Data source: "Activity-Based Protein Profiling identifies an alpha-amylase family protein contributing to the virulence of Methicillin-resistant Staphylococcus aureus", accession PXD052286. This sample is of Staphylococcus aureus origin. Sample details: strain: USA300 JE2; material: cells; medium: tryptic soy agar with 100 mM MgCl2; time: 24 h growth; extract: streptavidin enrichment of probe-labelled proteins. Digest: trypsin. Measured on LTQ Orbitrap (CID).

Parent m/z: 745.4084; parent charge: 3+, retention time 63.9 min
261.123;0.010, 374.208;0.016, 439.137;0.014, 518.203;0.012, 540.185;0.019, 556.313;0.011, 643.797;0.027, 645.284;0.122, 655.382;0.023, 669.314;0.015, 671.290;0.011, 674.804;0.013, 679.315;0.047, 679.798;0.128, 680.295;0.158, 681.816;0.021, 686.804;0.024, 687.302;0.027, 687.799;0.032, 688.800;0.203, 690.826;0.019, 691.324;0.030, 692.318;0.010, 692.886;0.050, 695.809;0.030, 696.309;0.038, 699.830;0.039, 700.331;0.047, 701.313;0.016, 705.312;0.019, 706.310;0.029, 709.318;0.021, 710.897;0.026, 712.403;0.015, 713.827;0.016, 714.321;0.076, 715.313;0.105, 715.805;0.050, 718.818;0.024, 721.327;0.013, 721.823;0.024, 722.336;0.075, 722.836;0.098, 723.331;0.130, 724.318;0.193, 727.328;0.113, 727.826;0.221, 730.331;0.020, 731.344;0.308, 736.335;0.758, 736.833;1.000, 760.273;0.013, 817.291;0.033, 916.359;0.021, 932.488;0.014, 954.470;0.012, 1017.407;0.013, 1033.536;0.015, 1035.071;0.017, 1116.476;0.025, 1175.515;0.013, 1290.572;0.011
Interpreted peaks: 556.31 b5-H2O; 932.49 b9-H2O
First choice: TLVYPGFATDLQQPITPLLF
How sure: 0.45